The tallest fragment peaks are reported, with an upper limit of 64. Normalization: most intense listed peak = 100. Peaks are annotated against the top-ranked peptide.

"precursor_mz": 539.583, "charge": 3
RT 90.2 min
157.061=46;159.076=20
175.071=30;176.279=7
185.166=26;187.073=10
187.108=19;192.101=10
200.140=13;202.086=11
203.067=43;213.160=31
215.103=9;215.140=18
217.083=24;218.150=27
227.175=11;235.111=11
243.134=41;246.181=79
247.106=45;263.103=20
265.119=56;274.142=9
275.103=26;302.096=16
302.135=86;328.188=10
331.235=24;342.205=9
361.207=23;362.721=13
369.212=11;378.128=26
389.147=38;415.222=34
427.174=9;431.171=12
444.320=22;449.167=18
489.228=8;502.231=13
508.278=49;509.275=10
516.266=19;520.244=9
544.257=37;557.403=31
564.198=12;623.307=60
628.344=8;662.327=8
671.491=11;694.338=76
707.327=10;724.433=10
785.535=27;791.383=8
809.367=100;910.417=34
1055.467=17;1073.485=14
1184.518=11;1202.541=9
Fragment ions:
246.181,y2
361.207,y3
508.278,y4
623.307,y5
694.338,y6
809.367,y7
910.417,y8
1073.485,y9
1202.541,y10
203.067,b2
302.135,b3
415.222,b4
544.257,b5
707.327,b6
1055.467,y9-H2O
1184.518,y10-H2O
175.071,a2
274.142,a3
516.266,a5
159.076,internal DA-CO
185.166,internal VL-CO
187.073,internal DA
187.108,internal DV-CO
213.160,internal VL
215.103,internal DV
215.140,internal LE-CO
217.083,internal TD
235.111,internal DF-CO
243.134,internal LE
247.106,internal YT-H2O
263.103,internal DF
265.119,internal YT
328.188,internal DVL
342.205,internal VLE
378.128,internal DFD
449.167,internal DADF
Top hit: SDVLEYTDADFDVK, secure, 99%
Elemental formula: C71H105N15O28 | Backbone bonds with an ion: 11 of 13 | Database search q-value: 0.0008 | From protein: Protein disulfide-isomerase (RvY_09956-1, A0A1D1VIZ0) | Residues: 28-41 | Precursor neutral mass: 1615.727 Da | Peptide ends: one end was not made by the enzyme | Order taken from the database: S1-D2, V13-K14

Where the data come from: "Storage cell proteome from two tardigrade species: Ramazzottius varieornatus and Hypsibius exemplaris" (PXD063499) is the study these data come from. Species listed for the study: Ramazzottius varieornatus and Hypsibius exemplaris. The sample: material: storage cells; treatment: starved 48 h. The sample was digested using trypsin. Recorded with HCD fragmentation (instrument: Orbitrap Exploris 480).